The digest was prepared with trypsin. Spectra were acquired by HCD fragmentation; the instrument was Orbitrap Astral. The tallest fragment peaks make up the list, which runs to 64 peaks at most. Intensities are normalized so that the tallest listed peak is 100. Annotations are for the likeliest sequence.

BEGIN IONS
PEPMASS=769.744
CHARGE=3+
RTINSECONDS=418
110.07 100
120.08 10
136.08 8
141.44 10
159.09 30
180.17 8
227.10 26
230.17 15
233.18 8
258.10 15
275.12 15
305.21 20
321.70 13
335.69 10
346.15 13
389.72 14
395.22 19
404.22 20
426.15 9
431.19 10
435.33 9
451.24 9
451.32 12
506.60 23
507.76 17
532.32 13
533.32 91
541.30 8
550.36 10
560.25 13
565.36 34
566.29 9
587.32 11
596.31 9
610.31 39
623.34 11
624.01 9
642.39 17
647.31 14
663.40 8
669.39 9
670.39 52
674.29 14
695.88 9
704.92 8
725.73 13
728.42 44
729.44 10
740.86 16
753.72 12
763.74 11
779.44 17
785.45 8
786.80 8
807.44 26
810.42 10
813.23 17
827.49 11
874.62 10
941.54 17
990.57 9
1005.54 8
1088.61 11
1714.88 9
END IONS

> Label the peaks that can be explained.
110.07 Imm-H; 120.08 Imm-F; 136.08 Imm-Y; 159.09 Imm-W; 227.10 internal-PE; 275.12 internal-HH; 305.21 cleaved tag; 335.69 b3(2+); 395.22 b4-H2O(2+); 404.22 b4(2+); 451.32 y1; 533.32 b2; 560.25 internal-PEWF; 565.36 y2; 610.31 b7(2+); 642.39 a3; 670.39 b3; 674.29 internal-PEWFN; 728.42 y3; 740.86 b9(2+); 763.74 parent-H2O(3+); 779.44 a4; 807.44 b4; 810.42 y10-H2O(2+); 827.49 y4; 941.54 y5; 1088.61 y6

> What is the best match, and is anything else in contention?
(tmtpro)-LDHHPEWFNVYNK(tmtpro), very high

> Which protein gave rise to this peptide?
Pterin-4-alpha-carbinolamine dehydratase (PCBD1, P61457), residues 60 to 72.

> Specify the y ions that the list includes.
y1, y2, y3, y4, y5 and y6.